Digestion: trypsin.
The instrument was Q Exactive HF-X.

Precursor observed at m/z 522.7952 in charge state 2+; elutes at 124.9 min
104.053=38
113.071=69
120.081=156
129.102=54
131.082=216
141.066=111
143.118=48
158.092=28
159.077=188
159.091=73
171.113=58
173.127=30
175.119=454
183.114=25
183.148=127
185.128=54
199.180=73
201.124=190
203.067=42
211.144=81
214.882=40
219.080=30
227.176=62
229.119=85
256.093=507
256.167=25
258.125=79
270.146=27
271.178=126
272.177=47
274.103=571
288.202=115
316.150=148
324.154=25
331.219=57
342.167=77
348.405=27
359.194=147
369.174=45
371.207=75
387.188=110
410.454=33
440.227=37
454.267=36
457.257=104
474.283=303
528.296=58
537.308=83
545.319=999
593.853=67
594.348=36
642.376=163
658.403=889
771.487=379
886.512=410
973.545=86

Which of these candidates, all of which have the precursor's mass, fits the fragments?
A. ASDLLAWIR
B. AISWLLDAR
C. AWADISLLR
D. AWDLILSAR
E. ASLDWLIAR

Answer A: ASDLLAWIR. Matched b and y ions by option: 11 for A, 3 for B, 4 for C, 3 for D and 6 for E.

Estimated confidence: 0.99
Ions assigned: a(2) = 131.082, b(2)-H2O = 141.066, y(1)-NH3 = 158.092, b(2) = 159.077, imm(W) = 159.091, y(1) = 175.119, int LA = 185.128, int LL-CO = 199.180, int DL-CO = 201.124, int SD = 203.067, int LL = 227.176, int DL = 229.119, b(3)-H2O = 256.093, int AW = 258.125, y(2)-NH3 = 271.178, b(3) = 274.103, y(2) = 288.202, int SDL = 316.150, a(4) = 359.194, b(4)-H2O = 369.174, int LAW = 371.207, b(4) = 387.188, y(3)-NH3 = 457.257, y(3) = 474.283, y(4)-NH3 = 528.296, y(4) = 545.319, y(5) = 658.403, y(6) = 771.487, y(7) = 886.512, y(8) = 973.545